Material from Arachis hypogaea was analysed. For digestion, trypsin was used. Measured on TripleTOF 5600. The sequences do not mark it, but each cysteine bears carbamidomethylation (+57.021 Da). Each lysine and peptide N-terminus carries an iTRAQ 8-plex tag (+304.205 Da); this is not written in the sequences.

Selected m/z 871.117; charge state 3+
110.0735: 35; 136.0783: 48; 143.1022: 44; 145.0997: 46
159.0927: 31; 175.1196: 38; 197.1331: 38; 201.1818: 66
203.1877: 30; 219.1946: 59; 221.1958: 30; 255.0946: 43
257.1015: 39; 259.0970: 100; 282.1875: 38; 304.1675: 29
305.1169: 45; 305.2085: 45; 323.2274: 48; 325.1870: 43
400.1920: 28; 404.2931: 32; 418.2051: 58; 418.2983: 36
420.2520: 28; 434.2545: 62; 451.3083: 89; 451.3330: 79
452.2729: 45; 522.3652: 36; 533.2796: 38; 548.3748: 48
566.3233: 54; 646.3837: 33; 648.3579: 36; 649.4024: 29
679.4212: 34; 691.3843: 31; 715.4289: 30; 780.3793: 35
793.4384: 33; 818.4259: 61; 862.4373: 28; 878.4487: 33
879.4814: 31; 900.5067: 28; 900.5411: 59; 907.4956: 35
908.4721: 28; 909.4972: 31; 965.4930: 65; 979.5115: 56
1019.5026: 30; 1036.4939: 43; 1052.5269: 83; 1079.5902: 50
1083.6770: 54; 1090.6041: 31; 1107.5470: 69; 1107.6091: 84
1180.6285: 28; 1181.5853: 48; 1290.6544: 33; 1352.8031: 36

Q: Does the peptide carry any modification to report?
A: Negative.

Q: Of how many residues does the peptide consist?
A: 21 residues in total.

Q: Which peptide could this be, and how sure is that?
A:
1) FNLNDAGAPVQQSFGDLNFPR [0.99]

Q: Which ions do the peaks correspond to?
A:
| m/z | ion |
|---|---|
| 175.1196 | y1+ |
| 533.2796 | y4+ |
| 818.4259 | y7+ |
| 965.4930 | y8+ |
| 1052.5269 | y9+ |
| 452.2729 | b1+ |
| 566.3233 | b2+ |
| 679.4212 | b3+ |
| 793.4384 | b4+ |
| 908.4721 | b5+ |
| 979.5115 | b6+ |
| 1019.5026 | b7-NH3+ |

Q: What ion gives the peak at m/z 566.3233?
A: The peak at m/z 566.3233 is assigned to b2+, which represents the first 2 residues (FN), charge 1+.

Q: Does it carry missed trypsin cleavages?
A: No, none.

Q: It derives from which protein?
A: Uncharacterized protein (Ahy_A07g031573, A0A445C4D0), residues 302 to 322.

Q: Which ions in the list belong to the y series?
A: y1, y4, y7, y8 and y9.